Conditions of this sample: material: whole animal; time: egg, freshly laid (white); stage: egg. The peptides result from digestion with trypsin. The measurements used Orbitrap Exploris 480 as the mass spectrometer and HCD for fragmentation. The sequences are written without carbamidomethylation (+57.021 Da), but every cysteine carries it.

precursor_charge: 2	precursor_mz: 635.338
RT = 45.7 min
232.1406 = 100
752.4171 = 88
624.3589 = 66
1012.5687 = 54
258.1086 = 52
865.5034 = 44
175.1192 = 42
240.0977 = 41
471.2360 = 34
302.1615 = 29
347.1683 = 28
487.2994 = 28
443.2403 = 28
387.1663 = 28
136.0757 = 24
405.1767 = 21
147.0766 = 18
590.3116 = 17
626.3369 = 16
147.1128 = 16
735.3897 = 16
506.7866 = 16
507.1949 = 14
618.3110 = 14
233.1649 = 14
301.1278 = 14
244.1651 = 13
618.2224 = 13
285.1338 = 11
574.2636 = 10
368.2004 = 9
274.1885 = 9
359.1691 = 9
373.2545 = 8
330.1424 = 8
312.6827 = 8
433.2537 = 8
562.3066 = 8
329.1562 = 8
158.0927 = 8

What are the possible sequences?
EQFIQHNVVR
Reliability: 99%
Not ruled out: none in contention

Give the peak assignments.
y6+ 752.4171, y5+ 624.3589, y8+ 1012.5687, b2+ 258.1086, y7+ 865.5034, y1+ 175.1192, b2-H2O+ 240.0977, y4+ 487.2994, b3-H2O+ 387.1663, b3+ 405.1767, precursor-H2O++ 626.3369, y6-NH3+ 735.3897, y8++ 506.7866, y6-NH3++ 368.2004, y2+ 274.1885, y3+ 373.2545, y5++ 312.6827, y7++ 433.2537, y9-NH3++ 562.3066, y1-NH3+ 158.0927